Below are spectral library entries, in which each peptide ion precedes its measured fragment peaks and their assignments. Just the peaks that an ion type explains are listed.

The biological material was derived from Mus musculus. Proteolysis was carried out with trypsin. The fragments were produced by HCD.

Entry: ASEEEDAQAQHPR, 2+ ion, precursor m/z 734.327
141.066 88 b2-H2O
159.076 124 b2
175.119 104 y1
199.071 73 SE-H2O internal
217.082 66 SE internal
231.097 54 EE-CO internal
241.082 95 EE-H2O internal
259.093 166 EE internal
270.108 287 b3-H2O
272.172 999 y2
288.118 104 b3
346.126 107 SEE internal
356.109 71 EED-H2O internal
374.120 67 EED internal
388.135 71 EEE internal
389.167 33 a4
399.152 68 b4-H2O
404.216 55 y7²⁺
409.231 510 y3
417.162 149 b4
526.247 76 y9²⁺
528.194 56 b5-H2O
537.289 278 y4
546.203 61 b5
581.766 89 y10-H2O²⁺
590.771 159 y10²⁺
608.326 628 y5
643.218 110 b6-H2O
646.286 89 y11-H2O²⁺
655.292 157 y11²⁺
661.228 102 b6
689.803 35 y12-H2O²⁺
698.807 180 y12²⁺
714.258 34 b7-H2O
719.361 65 y6-NH3
725.326 166 prec-H2O²⁺
725.823 174 prec-H2O²⁺ M+1
732.272 86 b7
736.385 421 y6
790.398 70 y7-NH3
807.421 564 y7
860.325 79 b8
905.424 61 y8-NH3
922.448 670 y8
931.362 103 b9
1051.490 587 y9
1162.529 61 y10-H2O
1168.484 93 a11
1178.475 57 b11-H2O
1180.537 325 y10
1196.481 255 b11
1309.580 69 y11
ID confidence: secure